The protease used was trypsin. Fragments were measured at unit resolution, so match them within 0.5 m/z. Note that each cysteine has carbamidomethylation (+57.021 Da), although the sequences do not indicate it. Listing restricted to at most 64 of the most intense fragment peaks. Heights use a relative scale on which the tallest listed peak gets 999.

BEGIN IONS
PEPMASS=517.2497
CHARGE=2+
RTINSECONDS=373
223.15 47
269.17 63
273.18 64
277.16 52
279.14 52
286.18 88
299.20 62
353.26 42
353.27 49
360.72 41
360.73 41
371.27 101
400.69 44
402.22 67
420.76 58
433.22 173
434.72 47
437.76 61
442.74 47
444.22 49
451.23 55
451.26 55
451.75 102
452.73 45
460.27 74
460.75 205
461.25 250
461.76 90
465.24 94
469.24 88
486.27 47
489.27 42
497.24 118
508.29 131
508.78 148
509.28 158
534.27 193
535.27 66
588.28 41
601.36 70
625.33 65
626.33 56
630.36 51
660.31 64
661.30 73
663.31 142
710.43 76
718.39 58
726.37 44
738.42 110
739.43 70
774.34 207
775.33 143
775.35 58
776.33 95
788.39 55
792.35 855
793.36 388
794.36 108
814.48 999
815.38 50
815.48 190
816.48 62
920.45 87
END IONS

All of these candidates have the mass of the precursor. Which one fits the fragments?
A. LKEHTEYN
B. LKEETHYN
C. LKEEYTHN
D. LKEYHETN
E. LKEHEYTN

Choose B, LKEETHYN.

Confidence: 99%
Identified fragments:
mz,ion
279.14,y_2-NH3
353.27,b_3-H2O
371.27,b_3
433.22,y_3
460.75,y_7++
508.29,parent-H2O++
534.27,y_4
535.27,y_4 iso1
601.36,b_5
663.31,y_5
710.43,a_6
738.42,b_6
774.34,y_6-H2O
792.35,y_6
793.36,y_6 iso1
920.45,y_7